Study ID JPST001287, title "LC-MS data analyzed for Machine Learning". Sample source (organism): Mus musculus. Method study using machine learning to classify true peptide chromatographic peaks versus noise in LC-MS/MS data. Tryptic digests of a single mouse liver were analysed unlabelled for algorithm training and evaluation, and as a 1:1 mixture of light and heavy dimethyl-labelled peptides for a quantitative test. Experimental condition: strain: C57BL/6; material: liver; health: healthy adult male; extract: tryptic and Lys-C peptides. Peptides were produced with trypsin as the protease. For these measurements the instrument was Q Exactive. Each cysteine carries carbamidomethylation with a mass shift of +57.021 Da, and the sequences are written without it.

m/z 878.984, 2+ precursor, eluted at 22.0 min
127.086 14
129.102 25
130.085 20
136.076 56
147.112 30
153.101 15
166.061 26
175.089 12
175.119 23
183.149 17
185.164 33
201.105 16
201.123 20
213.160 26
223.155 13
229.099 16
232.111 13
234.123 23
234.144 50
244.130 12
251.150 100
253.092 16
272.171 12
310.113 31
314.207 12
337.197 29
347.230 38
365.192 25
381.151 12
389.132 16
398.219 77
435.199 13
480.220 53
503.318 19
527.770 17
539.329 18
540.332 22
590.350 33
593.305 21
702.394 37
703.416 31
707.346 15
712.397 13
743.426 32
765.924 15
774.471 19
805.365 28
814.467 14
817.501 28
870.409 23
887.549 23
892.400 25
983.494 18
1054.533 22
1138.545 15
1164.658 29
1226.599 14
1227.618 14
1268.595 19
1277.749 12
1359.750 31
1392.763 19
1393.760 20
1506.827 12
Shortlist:
  VAGHDINYLALSGVLSK	99%
Modified residues: none
Calculated monoisotopic mass: 1755.9519 Da
Cleavages seen: 12 of 16
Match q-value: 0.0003
Protein match: Alpha-methylacyl-CoA racemase (Amacr, O09174)
Protein positions: 118-134
Species: Mus musculus
Observed mass: 1755.953 Da
Stretches of unproven order: V1-H4, G13-V14
Interpreted peaks: 129.102 y1-H2O, 130.085 y1-NH3, 136.076 Imm-Y, 147.112 y1, 153.101 b2-H2O, 234.144 y2, 244.130 internal-SGV, 310.113 internal-GHD, 337.197 a4, 347.230 y3, 365.192 b4, 381.151 internal-AGHD, 480.220 b5, 503.318 y5, 527.770 b10++, 590.350 y6, 593.305 b6, 707.346 b7, 774.471 y8, 870.409 b8, 887.549 y9, 983.494 b9, 1054.533 b10, 1164.658 y11, 1277.749 y12, 1392.763 y13, 1393.760 y13 isotope
Likely co-fragmented peptide: IHFPLATYAPVISAEK, charge 2, m/z 878.98; its peaks: 251.150 b2, 398.219 b3, 743.426 y7, 814.467 y8, 1359.750 y13, 1506.827 y14